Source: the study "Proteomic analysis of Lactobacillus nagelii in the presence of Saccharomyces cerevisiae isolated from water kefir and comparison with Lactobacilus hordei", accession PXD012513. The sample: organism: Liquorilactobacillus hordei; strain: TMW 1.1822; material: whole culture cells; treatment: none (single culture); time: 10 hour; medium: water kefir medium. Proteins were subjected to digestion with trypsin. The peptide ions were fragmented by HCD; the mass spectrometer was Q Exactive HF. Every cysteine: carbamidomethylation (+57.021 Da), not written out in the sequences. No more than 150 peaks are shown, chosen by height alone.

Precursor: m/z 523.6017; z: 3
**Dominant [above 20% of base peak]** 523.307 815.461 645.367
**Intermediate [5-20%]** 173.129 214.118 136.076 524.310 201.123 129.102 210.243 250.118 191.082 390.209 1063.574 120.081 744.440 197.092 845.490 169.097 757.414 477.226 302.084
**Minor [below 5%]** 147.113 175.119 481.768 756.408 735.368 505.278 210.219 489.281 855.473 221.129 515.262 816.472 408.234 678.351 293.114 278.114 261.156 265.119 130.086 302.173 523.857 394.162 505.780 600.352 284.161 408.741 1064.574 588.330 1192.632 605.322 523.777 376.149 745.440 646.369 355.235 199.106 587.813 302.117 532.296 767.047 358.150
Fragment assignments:
  147.11 y1
  261.16 y2
  477.23 y4
  605.32 y5
  815.46 y7
  408.23 y7++
  481.77 y8++
  1063.57 y9
  532.30 y9++
  1192.63 y10
  678.35 y11++
  735.37 y12++
  214.12 b2
  129.10 y1-H2O
  130.09 y1-NH3
  587.81 y10-H2O++
  197.09 b2-NH3
  376.15 int. YET-H2O
  394.16 int. YET
  120.08 F immonium
  136.08 Y immonium
  1064.57 y9 isotope
Peptide call: VNYETFPLKSENK
Assignment confidence: 99%
Other candidates: n/a
Modifications: none
Molecular formula: C71H109N17O23
Precursor error: -3.2 ppm
Bonds covered: 10 of 12
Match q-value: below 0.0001
Species: Liquorilactobacillus hordei
Precursor neutral mass: 1567.783 Da
Order taken from the database: P7-L8, S10-E11
Looks chimeric with: SLTVGVVGTGR (2+, m/z 523.30): y1 175.12, b2 201.12, b3 302.17, y4 390.21, y5 489.28, y7 645.37, y8 744.44